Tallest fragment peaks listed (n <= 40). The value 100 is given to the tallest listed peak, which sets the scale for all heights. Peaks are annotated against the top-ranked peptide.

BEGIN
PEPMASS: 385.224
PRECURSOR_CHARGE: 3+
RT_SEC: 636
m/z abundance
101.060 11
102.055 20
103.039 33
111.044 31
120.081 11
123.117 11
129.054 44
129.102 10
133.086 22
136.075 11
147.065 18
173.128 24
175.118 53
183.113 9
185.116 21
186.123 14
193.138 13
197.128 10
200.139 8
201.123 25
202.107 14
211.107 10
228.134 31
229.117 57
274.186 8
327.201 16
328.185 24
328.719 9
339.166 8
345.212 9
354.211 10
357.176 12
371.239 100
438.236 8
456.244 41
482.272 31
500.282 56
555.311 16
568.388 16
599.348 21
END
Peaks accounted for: imm(E) = 102.055 | y1 = 175.118 | y3++ = 186.123 | internal PV = 197.128 | internal VQ-CO = 200.139 | a2 = 201.123 | b2-H2O = 211.107 | internal VQ = 228.134 | b2 = 229.117 | y2 = 274.186 | internal VQV = 327.201 | b3 = 328.185 | internal EVQ-H2O = 339.166 | y3-NH3 = 354.211 | internal EVQ = 357.176 | y3 = 371.239 | b4-H2O = 438.236 | b4 = 456.244 | y4-H2O = 482.272 | y4 = 500.282 | b5 = 555.311 | y5 = 599.348
Best match: VEVQVVEPVR
Chance of being right: 0.99
Mods: none
Formula: C51H88N14O16
Calculated monoisotopic mass: 1152.6503 Da
Explained intensity: 65%
Bonds covered: 8 of 9
Order taken from the database: V1-E2

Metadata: The study covers Dictyostelium discoideum and Salmonella enterica subsp. enterica serovar Typhimurium str. 14028S. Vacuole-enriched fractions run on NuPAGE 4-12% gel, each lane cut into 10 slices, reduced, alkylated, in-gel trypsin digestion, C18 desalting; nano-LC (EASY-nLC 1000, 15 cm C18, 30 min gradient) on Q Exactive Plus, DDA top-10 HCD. The sample: fraction: gel slice 3. Proteins were cut into peptides with trypsin. The technique used to fragment the peptides was HCD.